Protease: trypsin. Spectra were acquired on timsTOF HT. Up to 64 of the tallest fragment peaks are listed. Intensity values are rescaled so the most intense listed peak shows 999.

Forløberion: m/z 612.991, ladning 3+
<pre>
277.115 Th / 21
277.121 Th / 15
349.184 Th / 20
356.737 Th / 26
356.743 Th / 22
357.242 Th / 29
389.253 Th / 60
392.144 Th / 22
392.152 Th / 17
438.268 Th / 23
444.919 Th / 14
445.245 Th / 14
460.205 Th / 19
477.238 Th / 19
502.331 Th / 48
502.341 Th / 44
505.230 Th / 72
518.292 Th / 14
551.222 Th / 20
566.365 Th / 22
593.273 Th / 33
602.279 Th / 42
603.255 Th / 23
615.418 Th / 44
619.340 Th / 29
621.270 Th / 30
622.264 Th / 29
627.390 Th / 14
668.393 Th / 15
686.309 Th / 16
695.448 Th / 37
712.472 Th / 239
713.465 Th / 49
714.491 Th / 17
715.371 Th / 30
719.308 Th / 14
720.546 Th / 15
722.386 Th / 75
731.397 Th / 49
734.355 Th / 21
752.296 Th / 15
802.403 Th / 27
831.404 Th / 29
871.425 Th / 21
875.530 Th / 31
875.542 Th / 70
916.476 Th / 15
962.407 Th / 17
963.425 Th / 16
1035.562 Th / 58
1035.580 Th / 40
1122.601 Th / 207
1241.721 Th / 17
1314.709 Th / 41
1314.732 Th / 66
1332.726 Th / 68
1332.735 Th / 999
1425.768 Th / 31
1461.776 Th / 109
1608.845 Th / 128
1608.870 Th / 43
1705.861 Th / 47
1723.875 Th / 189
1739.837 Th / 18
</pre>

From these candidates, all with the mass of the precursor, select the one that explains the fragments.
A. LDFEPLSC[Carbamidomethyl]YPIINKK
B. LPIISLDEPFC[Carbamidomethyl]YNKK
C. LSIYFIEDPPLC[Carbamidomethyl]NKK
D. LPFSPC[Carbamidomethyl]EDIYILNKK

It is A, LDFEPLSC[Carbamidomethyl]YPIINKK. Matched b and y ions: 19 for A, 2 for B, 2 for C and 5 for D.

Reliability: 99%
Assignments: y(6)^2 = 356.737; y(3) = 389.253; DFE internal = 392.144; y(7)^2 = 438.268; a(4) = 477.238; y(4) = 502.331; b(4) = 505.230; y(8)^2 = 518.292; PIINK internal = 566.365; b(5) = 602.279; y(5) = 615.418; PLSC[Carbamidomethyl]Y internal = 621.270; y(6)-NH3 = 695.448; y(6) = 712.472; b(6) = 715.371; y(12)-H2O^2 = 722.386; y(12)^2 = 731.397; b(7) = 802.403; y(7) = 875.530; y(8) = 1035.562; y(9) = 1122.601; y(11)-H2O = 1314.732; y(11) = 1332.735; y(12) = 1461.776; y(13) = 1608.845; y(14)-H2O = 1705.861; y(14) = 1723.875